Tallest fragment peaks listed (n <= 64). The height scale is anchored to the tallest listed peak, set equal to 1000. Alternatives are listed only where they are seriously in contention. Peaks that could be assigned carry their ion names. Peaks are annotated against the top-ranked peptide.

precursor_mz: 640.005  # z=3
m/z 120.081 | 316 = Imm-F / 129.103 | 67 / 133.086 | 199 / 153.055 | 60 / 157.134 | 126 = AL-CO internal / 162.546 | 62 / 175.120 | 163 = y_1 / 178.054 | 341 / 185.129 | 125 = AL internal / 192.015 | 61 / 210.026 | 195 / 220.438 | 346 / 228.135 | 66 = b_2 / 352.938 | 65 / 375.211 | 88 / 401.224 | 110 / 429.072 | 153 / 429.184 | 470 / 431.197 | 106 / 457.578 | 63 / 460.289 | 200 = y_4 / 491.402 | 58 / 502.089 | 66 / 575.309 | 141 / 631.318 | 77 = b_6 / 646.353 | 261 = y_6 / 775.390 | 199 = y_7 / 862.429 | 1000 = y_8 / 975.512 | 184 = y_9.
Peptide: QVAFANLGAALSEADTALR
ID confidence: 99%
Modified residues: none
Formula: C83H136N24O28
Calculated mass: 1916.9956 Da
Matched intensity: 51%
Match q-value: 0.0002
Order taken from the database: Q1-V2, A3-N6, L7-A10, A14-D15, T16-L18

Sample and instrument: Digested with trypsin. The measurements were made on Orbitrap Fusion. Where isotope peaks gave a fragment's charge, it was converted to its singly charged m/z.